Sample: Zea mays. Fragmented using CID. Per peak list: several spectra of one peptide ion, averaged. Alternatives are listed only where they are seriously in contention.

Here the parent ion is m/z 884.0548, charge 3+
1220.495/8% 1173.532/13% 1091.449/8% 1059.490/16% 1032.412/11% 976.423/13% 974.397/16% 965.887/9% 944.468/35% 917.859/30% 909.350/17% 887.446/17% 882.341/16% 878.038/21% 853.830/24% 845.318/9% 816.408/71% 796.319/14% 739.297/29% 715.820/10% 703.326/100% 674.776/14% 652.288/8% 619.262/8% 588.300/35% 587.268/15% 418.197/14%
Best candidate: ATSYSSHEIDEQENDGAIDGLQDR, probability 99%
Molecular formula: C107H164N32O47
Calculated mass: 2649.1427 Da
Backbone bonds with an ion: 12 of 23
Order not fixed by the main ion series: A1-I9, G20-L21, Q22-R24
Annotation: 418.197 y3 | 587.268 y11^2 | 588.300 y5 | 674.776 b12^2 | 703.326 y6 | 715.820 y13^2 | 739.297 b13^2 | 796.319 b14^2 | 816.408 y7 | 853.830 b15^2 | 878.038 parent-H2O^3 | 882.341 b16^2 | 887.446 y8 | 909.350 b17-NH3^2 | 917.859 b17^2 | 944.468 y9 | 965.887 b18-NH3^2 | 974.397 b18^2 | 976.423 b9 | 1059.490 y10 | 1091.449 b10 | 1173.532 y11 | 1220.495 b11